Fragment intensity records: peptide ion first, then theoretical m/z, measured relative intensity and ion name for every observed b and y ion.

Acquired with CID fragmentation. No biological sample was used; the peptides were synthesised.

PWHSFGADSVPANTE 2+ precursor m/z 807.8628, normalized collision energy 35
249.108 , 1 [y2]
363.151 , 2 [y3]
421.198 , 1 [b3]
531.241 , 72 [y5]
630.309 , 16 [y6]
655.299 , 3 [b5]
666.297 , 2 [y13++]
683.812 , 4 [b13++]
712.320 , 3 [b6]
717.341 , 3 [y7]
734.336 , 20 [b14++]
759.336 , 1 [y14++]
783.357 , 5 [b7]
898.384 , 10 [b8]
960.427 , 1 [y10]
985.416 , 6 [b9]
1084.485 , 100 [b10]
1107.495 , 1 [y11]
1181.537 , 1 [b11]
1194.527 , 1 [y12]
1252.575 , 4 [b12]
1366.617 , 3 [b13]

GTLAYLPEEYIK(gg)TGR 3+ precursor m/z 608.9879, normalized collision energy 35
232.140 , 6 [y2]
272.160 , 3 [b3]
288.167 , 1 [y4++]
333.188 , 5 [y3]
343.198 , 10 [b4]
344.709 , 1 [y5++]
426.240 , 3 [y6++]
490.762 , 3 [y7++]
506.261 , 9 [b5]
555.283 , 3 [y8++]
575.326 , 10 [y4]
619.345 , 5 [b6]
660.351 , 39 [y10++]
688.410 , 5 [y5]
716.398 , 1 [b7]
741.883 , 100 [y11++]
746.888 , 13 [b12++]
777.402 , 59 [y12++]
797.412 , 10 [b13++]
825.922 , 4 [b14++]
833.944 , 21 [y13++]
845.440 , 1 [b8]
851.473 , 4 [y6]
980.516 , 3 [y7]
1206.611 , 1 [y9]

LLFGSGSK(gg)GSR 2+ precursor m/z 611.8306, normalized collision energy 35
227.175 , 8 [b2]
319.172 , 7 [y3]
374.244 , 3 [b3]
396.702 , 4 [y7++]
425.212 , 2 [y8++]
431.265 , 2 [b4]
498.746 , 100 [y9++]
518.297 , 2 [b5]
555.289 , 13 [y10++]
561.310 , 3 [y4]
575.319 , 1 [b6]
648.342 , 3 [y5]
705.364 , 11 [y6]
792.396 , 9 [y7]
849.417 , 23 [y8]
904.489 , 5 [b8]
961.510 , 1 [b9]
996.486 , 20 [y9]

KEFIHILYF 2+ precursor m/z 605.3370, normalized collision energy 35
258.145 , 3 [b2]
328.182 , 2 [b5++]
329.150 , 33 [y2]
384.724 , 7 [b6++]
405.213 , 2 [b3]
441.266 , 27 [b7++]
518.297 , 9 [b4]
522.797 , 100 [b8++]
555.318 , 4 [y4]
655.356 , 14 [b5]
692.377 , 14 [y5]
768.440 , 23 [b6]
805.461 , 2 [y6]
881.524 , 52 [b7]
952.529 , 3 [y7]
1044.588 , 6 [b8]
1081.572 , 6 [y8]

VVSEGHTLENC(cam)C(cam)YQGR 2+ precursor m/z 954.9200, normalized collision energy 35
360.199 , 5 [y3]
412.219 , 2 [b8++]
523.262 , 12 [y4]
609.299 , 23 [b6]
613.777 , 2 [b11++]
650.774 , 2 [y10++]
683.293 , 18 [y5]
693.792 , 5 [b12++]
710.347 , 43 [b7]
719.304 , 27 [y11++]
747.814 , 32 [y12++]
812.336 , 14 [y13++]
823.431 , 25 [b8]
839.353 , 4 [b14++]
843.324 , 25 [y6]
855.852 , 100 [y14++]
867.864 , 2 [b15++]
905.386 , 11 [y15++]
957.367 , 2 [y7]
1066.516 , 14 [b10]
1086.409 , 66 [y8]
1199.493 , 70 [y9]
1226.547 , 5 [b11]
1300.541 , 73 [y10]
1386.578 , 4 [b12]
1437.600 , 11 [y11]
1494.621 , 11 [y12]
1549.641 , 5 [b13]
1677.700 , 11 [b14]
1710.696 , 4 [y14]
1734.721 , 2 [b15]

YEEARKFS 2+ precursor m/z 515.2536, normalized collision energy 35
253.118 , 11 [y2]
269.161 , 4 [y4++]
293.113 , 30 [b2]
304.679 , 1 [y5++]
369.201 , 25 [y6++]
381.213 , 7 [y3]
389.198 , 4 [b6++]
422.156 , 6 [b3]
433.722 , 20 [y7++]
462.732 , 100 [b7++]
493.193 , 8 [b4]
537.314 , 5 [y4]
608.352 , 23 [y5]
649.294 , 5 [b5]
737.394 , 51 [y6]
777.389 , 24 [b6]
866.437 , 7 [y7]

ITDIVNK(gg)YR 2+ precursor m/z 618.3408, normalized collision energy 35
175.119 , 1 [y1]
215.139 , 10 [b2]
330.166 , 37 [b3]
338.182 , 42 [y2]
347.685 , 3 [y4++]
397.219 , 4 [y5++]
443.250 , 28 [b4]
453.761 , 9 [y6++]
511.275 , 55 [y7++]
531.285 , 7 [b8++]
542.318 , 27 [b5]
561.799 , 64 [y8++]
580.320 , 38 [y3]
656.361 , 8 [b6]
694.363 , 100 [y4]
793.432 , 92 [y5]
898.499 , 19 [b7]
906.516 , 21 [y6]
1021.543 , 34 [y7]
1061.563 , 19 [b8]
1122.590 , 4 [y8]

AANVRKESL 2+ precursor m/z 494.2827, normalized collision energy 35
219.134 , 24 [y2]
257.124 , 2 [b3]
385.219 , 83 [b7++]
423.246 , 54 [y7++]
428.735 , 80 [b8++]
458.764 , 46 [y8++]
476.271 , 100 [y4]
512.294 , 37 [b5]
632.373 , 11 [y5]
640.389 , 17 [b6]
731.441 , 22 [y6]
769.432 , 15 [b7]
845.484 , 17 [y7]
856.464 , 4 [b8]